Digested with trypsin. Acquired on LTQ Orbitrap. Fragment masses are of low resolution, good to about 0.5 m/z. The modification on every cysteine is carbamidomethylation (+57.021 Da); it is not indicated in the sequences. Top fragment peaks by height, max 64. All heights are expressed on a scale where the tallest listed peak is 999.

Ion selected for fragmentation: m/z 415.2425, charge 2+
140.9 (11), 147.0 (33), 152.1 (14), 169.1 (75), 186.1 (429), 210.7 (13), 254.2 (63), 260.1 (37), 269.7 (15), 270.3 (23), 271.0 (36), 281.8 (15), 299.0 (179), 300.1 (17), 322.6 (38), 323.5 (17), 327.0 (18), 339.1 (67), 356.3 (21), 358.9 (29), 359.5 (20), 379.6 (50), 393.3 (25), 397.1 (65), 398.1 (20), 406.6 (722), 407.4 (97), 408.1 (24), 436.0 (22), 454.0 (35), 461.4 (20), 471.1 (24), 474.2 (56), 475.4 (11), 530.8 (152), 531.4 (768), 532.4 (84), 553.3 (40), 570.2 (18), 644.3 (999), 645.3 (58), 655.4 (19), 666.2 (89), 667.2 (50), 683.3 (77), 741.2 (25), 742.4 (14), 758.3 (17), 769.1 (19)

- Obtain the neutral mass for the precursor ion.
  It is 828.470 Da, since (m/z − 1.00728) × 2 gives that value.

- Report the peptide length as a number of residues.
  Its length is 8 residues.

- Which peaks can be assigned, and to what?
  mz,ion
147.0,y1 +K
260.1,y2 +L
474.2,y4 +DV
531.4,y5 +G
644.3,y6 +I
322.6,y6++
379.6,y7++ +N
186.1,b2 +AN
299.0,b3 +I
471.1,b5 +GD
570.2,b6 +V
683.3,b7 +L
169.1,b2-NH3
339.1,b4-NH3
553.3,b6-NH3
666.2,b7-NH3
271.0,a3
532.4,y5 M+1
645.3,y6 M+1
667.2,b7-NH3 M+1

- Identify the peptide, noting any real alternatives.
  ANIGDVLK, probability 0.99